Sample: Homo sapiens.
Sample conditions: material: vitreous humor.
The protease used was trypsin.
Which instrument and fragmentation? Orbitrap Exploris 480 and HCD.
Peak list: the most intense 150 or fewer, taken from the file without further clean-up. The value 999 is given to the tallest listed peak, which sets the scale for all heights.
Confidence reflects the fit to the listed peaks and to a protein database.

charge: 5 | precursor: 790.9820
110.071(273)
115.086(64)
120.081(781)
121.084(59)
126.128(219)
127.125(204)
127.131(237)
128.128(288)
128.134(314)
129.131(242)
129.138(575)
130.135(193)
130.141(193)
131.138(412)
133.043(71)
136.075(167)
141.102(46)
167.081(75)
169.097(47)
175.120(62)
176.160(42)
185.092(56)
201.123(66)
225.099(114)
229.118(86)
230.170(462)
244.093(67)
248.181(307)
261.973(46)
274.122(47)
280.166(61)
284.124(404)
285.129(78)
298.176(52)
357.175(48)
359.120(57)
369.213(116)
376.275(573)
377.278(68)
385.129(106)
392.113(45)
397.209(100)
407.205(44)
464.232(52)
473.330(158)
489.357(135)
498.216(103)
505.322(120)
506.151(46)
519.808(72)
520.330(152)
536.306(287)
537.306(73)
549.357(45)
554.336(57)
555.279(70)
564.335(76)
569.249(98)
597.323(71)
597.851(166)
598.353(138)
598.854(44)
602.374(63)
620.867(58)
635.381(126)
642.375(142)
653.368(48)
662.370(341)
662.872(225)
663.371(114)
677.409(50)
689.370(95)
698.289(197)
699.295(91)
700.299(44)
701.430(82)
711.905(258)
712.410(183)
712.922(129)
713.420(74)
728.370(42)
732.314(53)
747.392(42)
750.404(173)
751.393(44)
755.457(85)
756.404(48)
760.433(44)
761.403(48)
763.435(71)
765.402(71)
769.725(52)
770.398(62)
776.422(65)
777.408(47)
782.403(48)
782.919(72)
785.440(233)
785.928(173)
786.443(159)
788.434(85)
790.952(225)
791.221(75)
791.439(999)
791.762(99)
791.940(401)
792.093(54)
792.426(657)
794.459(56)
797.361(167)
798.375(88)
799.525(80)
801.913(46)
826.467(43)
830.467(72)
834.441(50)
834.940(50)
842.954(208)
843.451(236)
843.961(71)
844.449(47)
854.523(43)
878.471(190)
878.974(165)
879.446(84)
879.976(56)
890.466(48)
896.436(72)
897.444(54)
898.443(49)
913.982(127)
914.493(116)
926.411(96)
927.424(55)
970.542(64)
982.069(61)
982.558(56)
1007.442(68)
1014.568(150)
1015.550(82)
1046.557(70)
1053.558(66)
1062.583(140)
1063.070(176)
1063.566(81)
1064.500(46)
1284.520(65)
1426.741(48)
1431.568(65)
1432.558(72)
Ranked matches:
* SHC(cam)IAEVENDEM(ox)PADLPSLAADFVESK(tmt)DVC(cam)K(tmt)	0.85
* SHC(cam)IAEVENDEMP(ox)ADLPSLAADFVESK(tmt)DVC(cam)K(tmt)	0.15
Modified residues: carbamidomethylation on C3, oxidation on M12, a TMT 6/10/11-plex tag on K27, carbamidomethylation on C30 and a TMT 6/10/11-plex tag on K31
Monoisotopic mass: 3949.8790 Da
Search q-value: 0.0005
From protein: Albumin (ALB, P02768)
Protein's organism: Homo sapiens
Measured neutral mass: 3949.874 Da
Order not fixed by the main ion series: S1-H2, N9-E11, P13-L16, P17-S18
Peak assignments for the first candidate:
120.081 → F immonium
129.138 → reporter
376.275 → y1
230.170 → tag ion
131.138 → reporter
284.124 → internal PAD
662.370 → y7(2+)
128.134 → reporter
128.128 → reporter
536.306 → y2
110.071 → H immonium
711.905 → y8(2+)
129.131 → reporter
127.131 → reporter
843.451 → y10(2+) 13C
785.440 → y9(2+)
662.872 → y7(2+) 13C
126.128 → reporter
842.954 → y10(2+)
127.125 → reporter
698.289 → b6
130.135 → reporter
130.141 → reporter
878.471 → y11(2+)
712.410 → y8(2+) 13C
750.404 → y4
797.361 → b7
597.851 → y6(2+)
878.974 → y11(2+) 13C
1062.583 → y15(2+)
598.353 → y6(2+) 13C
913.982 → y12(2+)
635.381 → y3
369.213 → internal PSLA
663.371 → y7(2+) 13C2
225.099 → b2
385.129 → b3
498.216 → b4
397.209 → internal PADL
569.249 → b5
926.411 → b8
689.370 → internal ESK(tmt)D
699.295 → b6 13C
229.118 → internal EV
285.129 → internal PAD 13C
167.081 → internal PS-H2O
537.306 → y2 13C
133.043 → C(cam) immonium
555.279 → internal PSLAAD
377.278 → y1 13C
244.093 → internal EN
201.123 → internal SL
1053.558 → y15-H2O(2+)
1431.568 → b12
1284.520 → b11
970.542 → y13(2+)
280.166 → internal LPS-H2O
121.084 → F immonium 13C
359.120 → internal END
554.336 → y5(2+)
185.092 → internal PS
298.176 → internal LPS
834.940 → y10-NH3(2+) 13C
834.441 → y10-NH3(2+)
653.368 → y7-H2O(2+)
274.122 → internal C(cam)I
169.097 → internal PA
141.102 → internal PA-CO
392.113 → internal DEM(ox)
598.854 → y6(2+) 13C2
700.299 → b6 13C2